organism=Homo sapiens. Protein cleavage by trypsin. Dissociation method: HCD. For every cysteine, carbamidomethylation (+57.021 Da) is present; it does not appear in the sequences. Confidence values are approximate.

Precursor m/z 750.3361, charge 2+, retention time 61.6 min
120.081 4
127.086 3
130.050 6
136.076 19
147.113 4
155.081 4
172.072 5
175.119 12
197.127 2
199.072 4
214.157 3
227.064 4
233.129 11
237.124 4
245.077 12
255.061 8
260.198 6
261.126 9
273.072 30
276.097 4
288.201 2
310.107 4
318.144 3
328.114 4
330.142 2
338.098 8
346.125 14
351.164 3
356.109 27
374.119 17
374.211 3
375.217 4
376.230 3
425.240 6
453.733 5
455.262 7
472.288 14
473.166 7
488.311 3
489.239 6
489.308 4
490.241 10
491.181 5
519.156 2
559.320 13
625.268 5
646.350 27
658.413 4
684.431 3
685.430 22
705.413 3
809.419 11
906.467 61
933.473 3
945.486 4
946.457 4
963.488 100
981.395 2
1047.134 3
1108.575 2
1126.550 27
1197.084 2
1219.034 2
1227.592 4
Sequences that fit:
#1 (ac)-DDTYGPYSSPSLR	99%
Chemical formula: C65H94N16O25
Theoretical neutral mass: 1498.6576 Da
Explained intensity: 73%
Bond coverage: 10 of 12
Source protein: Scavenger receptor cysteine-rich domain-containing protein DMBT1 (DMBT1, Q9UGM3)
Neutral mass: 1498.658 Da
Assigned peaks:
120.081 4 ?
127.086 3 internal-GP-CO
130.050 6 a1
136.076 19 immonium Y
147.113 4 ?
155.081 4 internal-GP
172.072 5 ?
175.119 12 y1
197.127 2 ?
199.072 4 ?
214.157 3 ?
227.064 4 ?
233.129 11 internal-PY-CO
237.124 4 ?
245.077 12 a2
255.061 8 b2-H2O
260.198 6 ?
261.126 9 internal-PY
273.072 30 b2
276.097 4 ?
288.201 2 y2
310.107 4 ?
318.144 3 internal-YGP
328.114 4 ?
330.142 2 ?
338.098 8 ?
346.125 14 a3
351.164 3 ?
356.109 27 b3-H2O
374.119 17 b3
374.211 3 ?
375.217 4 ?
376.230 3 ?
425.240 6 ?
453.733 5 y8²⁺
455.262 7 y4-NH3
472.288 14 y4
473.166 7 ?
488.311 3 ?
489.239 6 ?
489.308 4 ?
490.241 10 ?
491.181 5 ?
519.156 2 ?
559.320 13 y5
625.268 5 ?
646.350 27 y6
658.413 4 ?
684.431 3 ?
685.430 22 ?
705.413 3 ?
809.419 11 y7
906.467 61 y8
933.473 3 ?
945.486 4 y9-H2O
946.457 4 y9-NH3
963.488 100 y9
981.395 2 ?
1047.134 3 ?
1108.575 2 ?
1126.550 27 y10
1197.084 2 ?
1219.034 2 ?
1227.592 4 y11